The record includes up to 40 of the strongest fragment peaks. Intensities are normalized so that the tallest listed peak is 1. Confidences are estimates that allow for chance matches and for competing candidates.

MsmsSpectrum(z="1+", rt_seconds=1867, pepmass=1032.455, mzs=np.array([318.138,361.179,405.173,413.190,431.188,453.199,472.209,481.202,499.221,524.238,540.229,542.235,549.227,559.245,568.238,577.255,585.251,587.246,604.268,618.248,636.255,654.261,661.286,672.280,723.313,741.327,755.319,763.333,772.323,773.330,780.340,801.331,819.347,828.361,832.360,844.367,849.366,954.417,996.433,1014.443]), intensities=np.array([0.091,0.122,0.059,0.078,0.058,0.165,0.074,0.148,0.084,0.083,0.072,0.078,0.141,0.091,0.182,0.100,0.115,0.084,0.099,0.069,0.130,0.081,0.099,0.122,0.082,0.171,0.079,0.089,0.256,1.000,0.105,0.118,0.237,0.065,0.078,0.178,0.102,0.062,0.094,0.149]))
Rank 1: NVFSSSGTSF
Estimated probability: 90%
Modifications: none | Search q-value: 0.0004 | Species: Homo sapiens | Neutral mass: 1031.448 Da
Peak labels:
- b3, 361.179
- y6, 585.251
- b6-H2O, 604.268
- y7-H2O, 654.261
- b7-H2O, 661.286
- y7, 672.280
- b8-NH3, 763.333
- b8, 780.340
- y8-H2O, 801.331
- y8, 819.347
- b9-H2O, 849.366
- parent-H2O, 1014.443

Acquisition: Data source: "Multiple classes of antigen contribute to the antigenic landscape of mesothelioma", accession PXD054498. Taxonomy: Homo sapiens. Pleural effusion cells lysed; HLA class I complexes immunoprecipitated with W6/32 on Protein A resin, eluted with 10% acetic acid, filtered through a 5 kDa cutoff; Evosep One Whisper 20 SPD, timsTOF Pro 2 DDA with iRT peptides. Sample conditions: material: pleural effusion cells; clinical group: epithelioid malignant pleural mesothelioma; extract: HLA class I peptides (W6/32 immunoprecipitation). No protease digestion was performed before the peptides were measured. The spectra were recorded on Bruker Daltonics timsTOF series.